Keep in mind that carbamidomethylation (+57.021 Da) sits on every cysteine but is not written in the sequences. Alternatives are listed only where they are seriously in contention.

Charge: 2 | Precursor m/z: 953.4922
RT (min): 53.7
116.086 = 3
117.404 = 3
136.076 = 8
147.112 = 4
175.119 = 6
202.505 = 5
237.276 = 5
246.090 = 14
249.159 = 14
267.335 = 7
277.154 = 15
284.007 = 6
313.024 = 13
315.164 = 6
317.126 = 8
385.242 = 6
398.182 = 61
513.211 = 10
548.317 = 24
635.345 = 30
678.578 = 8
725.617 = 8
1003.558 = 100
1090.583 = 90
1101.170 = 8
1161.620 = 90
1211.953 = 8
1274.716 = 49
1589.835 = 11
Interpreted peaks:
- 175.119: y1 +R
- 548.317: y4 +PYL
- 635.345: y5 +S
- 1003.558: y9
- 1090.583: y10 +S
- 1161.620: y11 +A
- 1274.716: y12 +L
- 1589.835: y15 +N[+0.9840]SL
- 246.090: b2 +MN
- 317.126: b3 +A
- 249.159: internal YL-28
- 277.154: internal YL
- 385.242: internal SLLA
- 136.076: immonium Y
ID: MNAN[+0.9840]SLLASPTGLSPYLR (confidence 0.85); MNANSLLASPTGLSPYLR isolated at M+1 (confidence 0.10)
Modified residues: deamidation on N4
Formula: C83H136N22O27S
Calculated monoisotopic mass: 1904.9666 Da
Measured neutral mass: 1904.970 Da

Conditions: organism=Homo sapiens. Enzymatic digestion was performed using trypsin. Fragmentation was carried out by HCD.